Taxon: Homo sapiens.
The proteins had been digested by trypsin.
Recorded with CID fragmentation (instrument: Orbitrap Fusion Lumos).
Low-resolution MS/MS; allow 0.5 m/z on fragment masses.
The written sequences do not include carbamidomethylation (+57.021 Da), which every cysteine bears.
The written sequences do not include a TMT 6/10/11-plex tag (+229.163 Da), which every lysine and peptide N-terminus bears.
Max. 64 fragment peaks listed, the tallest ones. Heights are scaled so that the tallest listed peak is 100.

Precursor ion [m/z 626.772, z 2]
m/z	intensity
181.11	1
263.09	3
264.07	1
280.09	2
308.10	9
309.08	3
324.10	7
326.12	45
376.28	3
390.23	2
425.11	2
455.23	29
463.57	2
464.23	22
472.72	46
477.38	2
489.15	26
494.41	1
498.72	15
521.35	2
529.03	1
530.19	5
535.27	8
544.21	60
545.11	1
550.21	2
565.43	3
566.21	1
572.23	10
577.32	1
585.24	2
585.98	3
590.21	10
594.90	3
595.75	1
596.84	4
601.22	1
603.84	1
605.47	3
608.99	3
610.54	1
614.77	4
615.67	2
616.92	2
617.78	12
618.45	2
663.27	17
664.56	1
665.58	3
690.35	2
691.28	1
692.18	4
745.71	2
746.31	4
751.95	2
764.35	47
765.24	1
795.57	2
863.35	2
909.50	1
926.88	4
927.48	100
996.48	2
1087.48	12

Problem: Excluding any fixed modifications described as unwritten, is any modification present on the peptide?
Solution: None.

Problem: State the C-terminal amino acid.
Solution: The residue is phenylalanine (F).

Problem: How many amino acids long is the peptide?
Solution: The peptide is 7 residues long.

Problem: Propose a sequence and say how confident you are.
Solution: CCLTYCF
Confidence: confident

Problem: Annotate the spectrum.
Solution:
y2-H2O 308.10
y2 326.12
b1 390.23
y3 489.15
y4-H2O 572.23
y4 590.21
precursor-H2O 2+ 617.78
b3 663.27
b4-H2O 746.31
b4 764.35
b4 M+1 765.24
b5 927.48
b6 1087.48